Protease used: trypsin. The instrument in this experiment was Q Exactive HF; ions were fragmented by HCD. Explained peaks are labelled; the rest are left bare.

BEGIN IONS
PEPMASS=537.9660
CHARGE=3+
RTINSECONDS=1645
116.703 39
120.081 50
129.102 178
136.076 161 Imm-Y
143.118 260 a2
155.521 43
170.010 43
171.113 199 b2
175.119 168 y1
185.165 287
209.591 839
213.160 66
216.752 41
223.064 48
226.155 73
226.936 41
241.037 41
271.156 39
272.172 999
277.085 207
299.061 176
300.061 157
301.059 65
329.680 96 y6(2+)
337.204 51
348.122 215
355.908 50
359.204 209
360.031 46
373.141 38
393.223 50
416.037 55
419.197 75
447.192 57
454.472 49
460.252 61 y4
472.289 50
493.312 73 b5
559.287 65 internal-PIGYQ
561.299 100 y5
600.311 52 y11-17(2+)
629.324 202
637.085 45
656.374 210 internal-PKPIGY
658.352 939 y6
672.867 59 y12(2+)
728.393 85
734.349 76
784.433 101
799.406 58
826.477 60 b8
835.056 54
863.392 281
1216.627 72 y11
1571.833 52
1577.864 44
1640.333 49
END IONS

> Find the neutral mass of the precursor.
1610.876 Da, the result of (m/z minus 1.00728) times 3.

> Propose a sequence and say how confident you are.
VAPKPIGYQPTVGER
Confidence in the match: near certain, 99%
Alternatives: none found
Looks chimeric with: M(+15.99)EAVLEDPR (2+, m/z 538.26): y2 272.172, b2 277.085, b3 348.122, b4 447.192, y5 629.324, y6 728.393